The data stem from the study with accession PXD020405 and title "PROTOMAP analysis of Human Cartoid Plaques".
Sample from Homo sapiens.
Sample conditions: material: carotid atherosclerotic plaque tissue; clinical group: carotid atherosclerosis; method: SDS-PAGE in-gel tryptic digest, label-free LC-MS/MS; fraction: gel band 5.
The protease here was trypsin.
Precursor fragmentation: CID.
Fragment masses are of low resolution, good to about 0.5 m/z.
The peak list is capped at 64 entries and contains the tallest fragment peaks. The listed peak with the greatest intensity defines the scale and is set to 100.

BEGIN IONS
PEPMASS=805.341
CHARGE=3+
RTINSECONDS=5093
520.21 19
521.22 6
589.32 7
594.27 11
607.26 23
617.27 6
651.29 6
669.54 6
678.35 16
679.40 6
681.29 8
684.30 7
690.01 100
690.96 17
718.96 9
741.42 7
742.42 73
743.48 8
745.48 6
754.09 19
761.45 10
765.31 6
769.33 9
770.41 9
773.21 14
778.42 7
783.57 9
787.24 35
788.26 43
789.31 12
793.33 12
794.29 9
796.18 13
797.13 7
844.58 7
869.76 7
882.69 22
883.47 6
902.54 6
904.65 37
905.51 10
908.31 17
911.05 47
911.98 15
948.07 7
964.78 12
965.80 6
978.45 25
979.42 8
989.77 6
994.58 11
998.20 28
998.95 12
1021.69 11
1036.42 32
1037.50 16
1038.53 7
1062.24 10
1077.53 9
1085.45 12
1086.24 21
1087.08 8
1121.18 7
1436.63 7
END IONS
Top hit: GSFQC(+71.04)GPC(+57.02)QPGFVGDQASGC(+57.02)QR
Confidence in the match: fairly confident, 85%
Next best: something unlisted (doubtful, 15%)
Modifications: propionamide on C5, carbamidomethylation on C8 and carbamidomethylation on C20 | Molecular formula: C98H148N32O34S3 | Monoisotopic mass: 2412.9998 Da | Explained intensity: 50% | Bond coverage: 11 of 21 | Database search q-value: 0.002 | Protein: Cartilage oligomeric matrix protein (COMP, P49747) | Residues: 202-223 | Precursor neutral mass: 2413.001 Da
Marked peaks:
ion	m/z
y4	520.21
y5	607.26
y6	678.35
y9	978.45
y10	1077.53
y13^2+	690.01
y14^2+	754.09
y16^2+	882.69
y17^2+	911.05
y18^2+	998.20
y19^2+	1062.24
b5	594.27
b6	651.29
b8	908.31
b9	1036.42
b13	1436.63
b13^2+	718.96
b17^2+	904.65
b18^2+	948.07
y5-H2O	589.32
y4 M+1	521.22
y6 M+1	679.40
y9 M+1	979.42
b9 M+1	1037.50